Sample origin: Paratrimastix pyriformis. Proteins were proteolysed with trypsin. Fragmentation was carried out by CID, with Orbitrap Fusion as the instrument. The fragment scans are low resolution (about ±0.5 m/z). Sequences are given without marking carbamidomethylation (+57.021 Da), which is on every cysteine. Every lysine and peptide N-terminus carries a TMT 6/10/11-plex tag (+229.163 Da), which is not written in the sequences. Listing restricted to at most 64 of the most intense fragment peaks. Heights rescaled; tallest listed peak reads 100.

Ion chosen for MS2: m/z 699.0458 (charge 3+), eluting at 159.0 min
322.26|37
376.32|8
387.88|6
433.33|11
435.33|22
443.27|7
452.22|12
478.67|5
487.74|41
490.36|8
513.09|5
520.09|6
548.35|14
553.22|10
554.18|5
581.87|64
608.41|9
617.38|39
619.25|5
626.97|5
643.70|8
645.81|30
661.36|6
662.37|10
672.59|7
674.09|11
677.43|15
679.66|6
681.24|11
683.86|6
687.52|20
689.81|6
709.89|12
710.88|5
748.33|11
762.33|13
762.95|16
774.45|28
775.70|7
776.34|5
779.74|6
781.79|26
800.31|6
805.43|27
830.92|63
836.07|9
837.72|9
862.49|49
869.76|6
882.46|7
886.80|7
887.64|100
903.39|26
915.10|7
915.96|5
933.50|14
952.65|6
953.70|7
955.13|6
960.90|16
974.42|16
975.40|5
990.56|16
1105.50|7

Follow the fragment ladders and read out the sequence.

Precursor m/z 699.0458, charge 3+, neutral mass 2094.116 Da.

y-ion series, C-terminus onward, starting at 19.018 (water plus a proton):
y2 322.26: +303.24 = a gap that may be F + R, or M(+15.99) + R (this step gives no order)
y3 435.33: +113.07 = L/I
y4 548.35: +113.02 = L/I
y5 677.43: +129.08 = E
y6 748.33: +70.90 = A
y7 805.43: +57.10 = G
y8 862.49: +57.06 = G
y9 933.50: +71.01 = A
y10 990.56: +57.06 = G
The last y ion falls 1104.56 short of MH+, which corresponds to a gap (residues unknown)

The b-ion series, read from the N-terminus, with a start of 1.007 (one proton):
b? 774.45: +773.44 = a gap (residues unknown)
b? 903.39: +128.94 = E
b? 974.42: +71.03 = A
b? 1105.50: +131.08 = M

So far the sequence reads [773.44 Da]EAMGAGGAELL[303.24 Da], with masses in place of the unread parts. L is written for L/I.

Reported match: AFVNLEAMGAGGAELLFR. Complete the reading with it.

773.44 Da is (+229.16)-AFVNL, whose residues add up to 773.464.
303.24 Da is FR, whose residues add up to 303.170.
The whole peptide comes to 2094.113 Da, against 2094.116 measured.

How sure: very strong
Peak annotations: 322.26 (y2); 435.33 (y3); 548.35 (y4); 581.87 (b9++); 608.41 (b10-H2O++); 617.38 (b10++); 645.81 (b11++); 677.43 (y5); 709.89 (b13++); 748.33 (y6); 774.45 (b5); 805.43 (y7); 830.92 (b15++); 862.49 (y8); 887.64 (b16++); 903.39 (b6); 933.50 (y9); 960.90 (b17++); 974.42 (b7); 975.40 (b7 iso1); 990.56 (y10); 1105.50 (b8)